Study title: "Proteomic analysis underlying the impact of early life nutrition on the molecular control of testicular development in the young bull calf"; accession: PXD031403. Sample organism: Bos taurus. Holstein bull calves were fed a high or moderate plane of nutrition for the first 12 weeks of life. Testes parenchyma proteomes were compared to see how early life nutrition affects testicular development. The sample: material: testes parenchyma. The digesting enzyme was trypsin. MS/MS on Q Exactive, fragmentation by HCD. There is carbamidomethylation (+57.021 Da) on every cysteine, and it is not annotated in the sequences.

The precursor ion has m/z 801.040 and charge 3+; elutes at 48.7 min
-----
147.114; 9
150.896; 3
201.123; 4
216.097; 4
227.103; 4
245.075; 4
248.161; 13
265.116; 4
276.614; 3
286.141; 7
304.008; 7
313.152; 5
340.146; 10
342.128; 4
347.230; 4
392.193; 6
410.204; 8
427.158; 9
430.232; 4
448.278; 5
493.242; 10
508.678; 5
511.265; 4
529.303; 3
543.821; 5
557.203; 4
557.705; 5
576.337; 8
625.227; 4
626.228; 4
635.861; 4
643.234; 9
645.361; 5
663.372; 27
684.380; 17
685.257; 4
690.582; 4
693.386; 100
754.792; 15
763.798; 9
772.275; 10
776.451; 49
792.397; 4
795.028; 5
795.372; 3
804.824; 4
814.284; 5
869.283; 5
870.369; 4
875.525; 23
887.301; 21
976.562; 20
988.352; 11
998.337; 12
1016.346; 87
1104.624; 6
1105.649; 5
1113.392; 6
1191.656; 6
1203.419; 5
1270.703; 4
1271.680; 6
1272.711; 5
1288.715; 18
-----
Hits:
  DSHSSEEDEPPSQTVLSQTVTK: confident, 99%
PTMs: none | Chemical formula: C98H157N27O43 | Backbone bonds with an ion: 17 of 21 | Organism: Bos taurus | Neutral mass: 2400.098 Da
Annotated peaks: 147.114: y1, 201.123: int. TV, 216.097: int. SQ, 227.103: int. EP, 245.075: int. ED, 248.161: y2, 313.152: int. PSQ, 342.128: int. DEP, 347.230: y3, 410.204: int. PPSQ, 427.158: b4, 430.232: int. LSQT, 448.278: y4, 508.678: b9^2, 557.203: b10^2, 576.337: y5, 625.227: b6-H2O, 635.861: y12-H2O^2, 643.234: b6, 645.361: y6-H2O, 663.372: y6, 684.380: y13-H2O^2, 693.386: y13^2, 754.792: b14-H2O^2, 763.798: b14^2, 772.275: b7, 776.451: y7, 795.028: precursor-H2O^3, 795.372: precursor-NH3^3, 804.824: b15-NH3^2, 869.283: b8-H2O, 875.525: y8, 887.301: b8, 976.562: y9, 988.352: a9, 998.337: b9-H2O, 1016.346: b9, 1104.624: y10, 1113.392: b10, 1191.656: y11, 1270.703: y12-H2O, 1271.680: y12-NH3, 1288.715: y12